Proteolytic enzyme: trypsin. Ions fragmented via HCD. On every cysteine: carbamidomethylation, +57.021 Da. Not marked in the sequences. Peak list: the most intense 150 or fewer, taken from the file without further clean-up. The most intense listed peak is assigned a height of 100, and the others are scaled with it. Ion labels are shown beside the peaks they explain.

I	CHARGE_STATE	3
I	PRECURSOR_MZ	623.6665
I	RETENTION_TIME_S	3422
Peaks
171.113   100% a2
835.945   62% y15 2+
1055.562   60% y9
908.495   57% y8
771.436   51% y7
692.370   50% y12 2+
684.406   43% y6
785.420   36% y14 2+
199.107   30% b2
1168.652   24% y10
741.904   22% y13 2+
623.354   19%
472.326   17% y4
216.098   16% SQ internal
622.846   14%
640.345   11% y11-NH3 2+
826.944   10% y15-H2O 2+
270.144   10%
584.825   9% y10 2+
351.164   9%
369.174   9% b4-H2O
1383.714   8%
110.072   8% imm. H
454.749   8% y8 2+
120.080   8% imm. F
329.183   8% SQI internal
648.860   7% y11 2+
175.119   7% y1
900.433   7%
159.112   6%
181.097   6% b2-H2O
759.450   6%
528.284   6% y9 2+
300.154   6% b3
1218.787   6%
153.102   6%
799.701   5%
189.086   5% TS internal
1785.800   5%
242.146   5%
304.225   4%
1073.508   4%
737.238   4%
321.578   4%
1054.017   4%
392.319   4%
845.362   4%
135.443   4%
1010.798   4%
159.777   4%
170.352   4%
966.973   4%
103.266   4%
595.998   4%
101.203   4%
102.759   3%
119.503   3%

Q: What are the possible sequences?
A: [Acetyl]-GVTSVSQIFHSPDLAIR
Assignment confidence: firm, 99%

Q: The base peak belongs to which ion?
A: For m/z 171.113, the assignment is a2: the first 2 residues (GV), charge 1+, minus CO.

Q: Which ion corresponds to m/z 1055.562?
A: The identity of the m/z 1055.562 peak is y9: the last 9 residues (FHSPDLAIR), charge 1+.

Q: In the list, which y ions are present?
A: y1, y4, y6, y7, y8, y9, y10, y11, y12, y13, y14 and y15.